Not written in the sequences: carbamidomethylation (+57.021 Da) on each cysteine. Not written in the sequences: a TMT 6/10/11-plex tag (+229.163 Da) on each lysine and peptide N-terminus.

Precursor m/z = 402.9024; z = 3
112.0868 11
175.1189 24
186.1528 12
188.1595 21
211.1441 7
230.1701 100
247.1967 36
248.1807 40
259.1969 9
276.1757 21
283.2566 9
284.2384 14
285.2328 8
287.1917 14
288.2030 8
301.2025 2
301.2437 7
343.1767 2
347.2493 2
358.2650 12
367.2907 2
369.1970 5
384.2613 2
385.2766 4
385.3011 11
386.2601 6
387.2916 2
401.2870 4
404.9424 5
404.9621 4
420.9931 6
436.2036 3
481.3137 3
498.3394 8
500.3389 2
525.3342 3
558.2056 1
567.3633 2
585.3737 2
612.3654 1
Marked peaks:
y1 +R 175.1189
y2 +L 288.2030
y3 +L 401.2870
y4 +P 498.3394
b1 +G 287.1917
b2 +V 386.2601
y3-NH3 384.2613
y4-NH3 481.3137
y5-H3PO4 567.3633
b3-NH3 525.3342
a1 259.1969
a2 358.2650
immonium R-NH3 112.0868
tag ion 230.1701
Shortlist:
  GVRS(ph)PLLR: 99%
Modified residues: phosphorylation on S4 | Formula: C47[13C]4H93N15[15N]O15P | Mass error: +0.4 ppm | Explained intensity: 47% | Cleavages seen: 6 of 7 | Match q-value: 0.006 | Protein match: TBC1 domain family member 4 (TBC1D4, O60343) | Termini: one end was not made by the enzyme

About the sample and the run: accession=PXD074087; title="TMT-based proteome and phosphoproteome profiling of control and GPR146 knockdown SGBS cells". Organism of origin: Homo sapiens. Sample conditions: strain: SGBS; material: preadipocyte cells; extract: TiO2-enriched phosphopeptides; multiplexed conditions: control and GPR146 knockdown, 3 replicates each. The digest was prepared with trypsin. Instrument and fragmentation method: Orbitrap Fusion Lumos, HCD.